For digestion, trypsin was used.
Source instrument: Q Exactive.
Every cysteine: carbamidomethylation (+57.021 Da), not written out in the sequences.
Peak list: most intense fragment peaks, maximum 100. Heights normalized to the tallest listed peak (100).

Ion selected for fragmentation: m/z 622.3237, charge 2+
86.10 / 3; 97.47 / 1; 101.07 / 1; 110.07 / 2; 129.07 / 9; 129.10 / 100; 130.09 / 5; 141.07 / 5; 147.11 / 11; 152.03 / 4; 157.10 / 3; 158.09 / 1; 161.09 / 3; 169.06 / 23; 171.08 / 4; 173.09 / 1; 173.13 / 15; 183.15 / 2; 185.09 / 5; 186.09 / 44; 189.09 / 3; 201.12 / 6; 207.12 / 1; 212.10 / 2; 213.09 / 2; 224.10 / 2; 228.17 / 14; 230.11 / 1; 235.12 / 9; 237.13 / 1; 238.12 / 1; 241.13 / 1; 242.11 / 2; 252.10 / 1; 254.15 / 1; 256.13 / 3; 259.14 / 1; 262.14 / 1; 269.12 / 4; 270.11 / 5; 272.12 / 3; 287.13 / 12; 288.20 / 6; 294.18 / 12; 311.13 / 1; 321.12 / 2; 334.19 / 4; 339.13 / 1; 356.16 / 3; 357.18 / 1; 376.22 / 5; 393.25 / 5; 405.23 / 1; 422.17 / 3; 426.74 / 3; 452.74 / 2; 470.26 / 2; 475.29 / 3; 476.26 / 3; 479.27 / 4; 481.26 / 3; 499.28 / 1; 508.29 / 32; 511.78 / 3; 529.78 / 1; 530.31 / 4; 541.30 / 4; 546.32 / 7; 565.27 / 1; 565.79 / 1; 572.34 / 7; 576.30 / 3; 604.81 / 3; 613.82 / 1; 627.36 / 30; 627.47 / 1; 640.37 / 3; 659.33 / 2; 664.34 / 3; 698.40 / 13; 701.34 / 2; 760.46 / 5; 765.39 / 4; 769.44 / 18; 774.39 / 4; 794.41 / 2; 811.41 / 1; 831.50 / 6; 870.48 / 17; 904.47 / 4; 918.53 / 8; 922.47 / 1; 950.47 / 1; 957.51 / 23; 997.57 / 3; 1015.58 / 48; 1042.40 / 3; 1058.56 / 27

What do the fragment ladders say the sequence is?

Precursor: m/z 622.3237; charge: 2+; neutral mass: 1242.633 Da.

y ions in order from the C-terminus, measured from water plus a proton (19.018):
y1 147.11: +128.09 = K
y2 294.18: +147.07 = F
y3 393.25: +99.07 = V
y4 530.31: +137.06 = H
y5 627.36: +97.05 = P
y6 698.40: +71.04 = A
y7 769.44: +71.04 = A
y8 870.48: +101.04 = T
y9 957.51: +87.03 = S
y10 1058.56: +101.05 = T
The gap from the last y ion to the whole peptide (MH+) is 185.08, which corresponds to a gap, perhaps A + N, or G + Q

The b series goes from the N-terminus, and its starting value is a proton (1.007):
b2 186.09: +185.08 = a gap, perhaps A + N, or G + Q
b3 287.13: +101.04 = T
b 950.47: +663.34 = an unresolved gap
Delta mass, final b ion to full peptide (MH+ minus water): 275.16 = a gap, perhaps F + K

Together the steps give (185.08 Da)TSTAAPHVFK, with each open stretch written as its mass.

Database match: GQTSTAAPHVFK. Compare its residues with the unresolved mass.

GQ accounts for the 185.08 gap (calc. 185.080).
The peptide's calculated mass is 1242.636 Da.

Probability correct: 0.99
Peak assignments: 101.07 (Q immonium); 110.07 (H immonium); 129.10 (y_1-H2O+); 130.09 (y_1-NH3+); 147.11 (y_1+); 158.09 (a_2+); 161.09 (int(TS-CO)); 169.06 (b_2-NH3+); 171.08 (int(TS-H2O)); 173.09 (int(TA)); 186.09 (b_2+); 189.09 (int(TS)); 207.12 (int(PH-CO)); 212.10 (int(QT-H2O)); 230.11 (int(QT)); 235.12 (int(PH)); 237.13 (int(HV)); 259.14 (a_3+); 269.12 (b_3-H2O+); 270.11 (b_3-NH3+); 287.13 (b_3+); 294.18 (y_2+); 334.19 (int(PHV)); 356.16 (b_4-H2O+); 393.25 (y_3+); 405.23 (int(APHV)); 426.74 (y_8-H2O++); 481.26 (int(PHVF)); 529.78 (y_10++); 530.31 (y_4+); 613.82 (prec-NH3++); 627.36 (y_5+); 698.40 (y_6+); 769.44 (y_7+); 870.48 (y_8+); 922.47 (a_10+); 950.47 (b_10+); 957.51 (y_9+); 1058.56 (y_10+)
Likely interfering peptide: VKPSATIAVTQK [z=2] - 228.17 (b_2+); 376.22 (y_3+); 475.29 (y_4+); 546.32 (y_5+); 760.46 (y_7+); 918.53 (y_9+); 1015.58 (y_10+)